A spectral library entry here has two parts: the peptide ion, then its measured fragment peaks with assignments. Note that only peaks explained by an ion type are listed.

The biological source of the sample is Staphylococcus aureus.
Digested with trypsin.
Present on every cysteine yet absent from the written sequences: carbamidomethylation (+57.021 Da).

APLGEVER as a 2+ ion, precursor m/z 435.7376
70.066 100.0 Imm-P / 72.081 32.7 Imm-V / 84.045 5.2 Imm-E-H2O / 86.097 57.4 Imm-L/I / 102.056 2.2 Imm-E / 112.088 2.8 Imm-R-NH3 / 141.102 58.5 a2 / 143.118 8.3 int(LG-CO) /
169.097 50.4 b2 / 171.113 6.6 int(LG) / 175.119 20.2 y1 / 183.149 44.1 int(PL-CO) / 211.144 16.0 int(PL) / 268.166 3.7 int(PLG) / 282.181 5.2 b3 / 287.135 3.8 y2-NH3 /
300.156 2.1 int(LGE) / 304.161 2.8 y2 / 397.208 2.6 int(PLGE) / 400.219 85.1 y7++ / 403.231 10.4 y3 / 532.270 5.6 y4 / 589.295 77.1 y5 / 702.379 39.6 y6 /
799.434 3.9 y7
Confidence: very strong, 99%